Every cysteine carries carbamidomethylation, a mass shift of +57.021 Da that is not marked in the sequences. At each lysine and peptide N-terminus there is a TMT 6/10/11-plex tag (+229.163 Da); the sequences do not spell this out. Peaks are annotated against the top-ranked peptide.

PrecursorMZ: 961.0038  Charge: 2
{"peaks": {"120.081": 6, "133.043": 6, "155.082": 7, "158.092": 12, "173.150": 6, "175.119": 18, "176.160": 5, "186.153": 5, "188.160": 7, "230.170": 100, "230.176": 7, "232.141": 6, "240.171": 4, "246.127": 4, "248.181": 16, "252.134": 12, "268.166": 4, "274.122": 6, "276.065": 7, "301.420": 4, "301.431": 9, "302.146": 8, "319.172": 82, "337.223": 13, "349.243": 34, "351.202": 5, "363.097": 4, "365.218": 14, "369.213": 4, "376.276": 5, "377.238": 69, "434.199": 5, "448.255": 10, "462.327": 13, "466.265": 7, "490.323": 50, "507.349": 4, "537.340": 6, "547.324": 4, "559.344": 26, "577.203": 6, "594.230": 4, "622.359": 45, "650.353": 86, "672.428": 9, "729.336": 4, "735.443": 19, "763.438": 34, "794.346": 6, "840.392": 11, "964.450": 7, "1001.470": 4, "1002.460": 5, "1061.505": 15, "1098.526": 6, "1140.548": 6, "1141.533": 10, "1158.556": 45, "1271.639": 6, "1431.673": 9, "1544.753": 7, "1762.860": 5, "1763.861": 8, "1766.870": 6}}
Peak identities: y1 = 175.119, y2 = 232.141, y3 = 319.172, y4 = 434.199, y5 = 594.230, y7 = 794.346, y9 = 964.450, y10 = 1061.505, y11 = 1158.556, y12 = 1271.639, y13 = 1431.673, y14 = 1544.753, b1 = 377.238, b2 = 490.323, b3 = 650.353, b4 = 763.438, y1-NH3 = 158.092, y3-NH3 = 302.146, y5-NH3 = 577.203, y11-H2O = 1140.548, y11-NH3 = 1141.533, a1 = 349.243, a2 = 462.327, a3 = 622.359, a4 = 735.443, int. PG = 155.082, int. LC-CO = 246.127, int. PPG = 252.134, int. PGI = 268.166, int. LC = 274.122, int. CD = 276.065, int. CDS = 363.097, int. LPPG = 365.218, int. PGIT = 369.213, int. PPGIT = 466.265, Imm-F = 120.081, Imm-C(cam) = 133.043, cleaved tag = 230.170
Peptide matches:
  FLCLPPGITVCDSGR 0.99
PTMs: only the fixed ones
Elemental formula: C81[13C]4H138N21[15N]O24S2
Backbone bonds with an ion: 12 of 14
Protein match: Vacuolar protein sorting-associated protein 11 homolog (Vps11, Q91W86)
Residues whose order the peaks leave open: G7-I8, T9-V10

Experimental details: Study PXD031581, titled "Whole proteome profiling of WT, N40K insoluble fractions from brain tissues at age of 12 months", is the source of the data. The analysed material came from Mus musculus. Hippocampus extracted with RIPA; insoluble pellet in 8 M urea/2% SDS, in-gel digestion, TMT labeling, basic pH RP-HPLC into 80 fractions, 2.5 h C18 nanoLC gradient, Q Exactive HF data-dependent MS/MS. The sample: run type: fraction series; material: hippocampus; time: 12 months of age; extract: RIPA-insoluble fraction (8 M urea, 2% SDS); tmt mix: wild type and N40K transgenic; fraction: 32. The peptides result from digestion with trypsin. How were the spectra acquired? On Q Exactive HF, using HCD.